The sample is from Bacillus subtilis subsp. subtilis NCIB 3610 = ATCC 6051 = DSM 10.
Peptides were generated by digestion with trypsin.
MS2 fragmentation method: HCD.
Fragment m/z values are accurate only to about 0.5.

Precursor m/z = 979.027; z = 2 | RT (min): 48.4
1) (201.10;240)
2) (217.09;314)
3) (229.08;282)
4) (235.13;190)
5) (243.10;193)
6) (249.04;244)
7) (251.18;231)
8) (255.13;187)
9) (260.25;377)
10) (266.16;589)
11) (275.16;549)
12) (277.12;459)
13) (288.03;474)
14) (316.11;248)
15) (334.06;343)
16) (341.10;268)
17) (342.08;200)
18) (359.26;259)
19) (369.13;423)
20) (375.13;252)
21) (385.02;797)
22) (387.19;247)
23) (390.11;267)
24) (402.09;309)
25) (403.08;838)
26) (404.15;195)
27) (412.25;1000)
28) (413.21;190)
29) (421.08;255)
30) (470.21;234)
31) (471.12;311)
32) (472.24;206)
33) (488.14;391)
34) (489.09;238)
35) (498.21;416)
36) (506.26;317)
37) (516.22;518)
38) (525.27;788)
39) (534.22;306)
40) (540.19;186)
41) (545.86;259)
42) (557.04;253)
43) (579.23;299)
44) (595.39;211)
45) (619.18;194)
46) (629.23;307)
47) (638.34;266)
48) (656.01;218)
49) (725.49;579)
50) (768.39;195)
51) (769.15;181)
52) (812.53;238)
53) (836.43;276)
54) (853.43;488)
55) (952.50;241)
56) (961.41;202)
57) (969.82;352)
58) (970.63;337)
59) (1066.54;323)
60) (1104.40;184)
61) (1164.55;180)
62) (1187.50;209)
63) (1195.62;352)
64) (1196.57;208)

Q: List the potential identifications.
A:
- EGFSLLDENVQSILHKK: 0.99

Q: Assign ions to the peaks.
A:
275.16 y2
316.11 b3-H2O
334.06 b3
403.08 b4-H2O
404.15 b4-H2O isotope
412.25 y3
413.21 y3 isotope
421.08 b4
516.22 b5-H2O
525.27 y4
534.22 b5
629.23 b6-H2O
638.34 y5
656.01 y11^2+
725.49 y6
812.53 y14^2+
836.43 y7-NH3
853.43 y7
952.50 y8
969.82 prec-H2O^2+
1066.54 y9
1104.40 b10
1195.62 y10
1196.57 y10 isotope

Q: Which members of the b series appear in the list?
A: b3, b4, b5 and b10.